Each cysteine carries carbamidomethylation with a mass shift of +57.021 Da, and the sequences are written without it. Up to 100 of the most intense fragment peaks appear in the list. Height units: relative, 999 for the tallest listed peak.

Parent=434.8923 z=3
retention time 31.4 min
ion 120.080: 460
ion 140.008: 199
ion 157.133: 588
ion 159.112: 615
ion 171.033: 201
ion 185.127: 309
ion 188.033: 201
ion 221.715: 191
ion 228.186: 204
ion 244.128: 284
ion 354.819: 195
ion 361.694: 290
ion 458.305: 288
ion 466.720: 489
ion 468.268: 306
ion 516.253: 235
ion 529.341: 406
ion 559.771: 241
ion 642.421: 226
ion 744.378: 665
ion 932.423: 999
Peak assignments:
y(4) 468.268
y(6) +FE 744.378
y(8) +GM 932.423
y(8)^2 466.720
y(9)^2 +V 516.253
y(10)^2 +S 559.771
b(2) +IA 185.127
a(2) 157.133
internal SVG 244.128
imm. F 120.080
Sequence: IASVGMFEHVGR
Match probability: 90%
Formula: C57H91N17O16S
Calculated monoisotopic mass: 1301.6550 Da
Error: +0.0 ppm
Matched intensity: 60%
Cleavages seen: 5 of 11
Observed mass: 1301.655 Da
Residues whose order the peaks leave open: I1-A2, G5-M6, F7-E8, H9-R12

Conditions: The peptides come from proteins digested with trypsin. MS2 spectra: HCD, acquired on Orbitrap Exploris 480.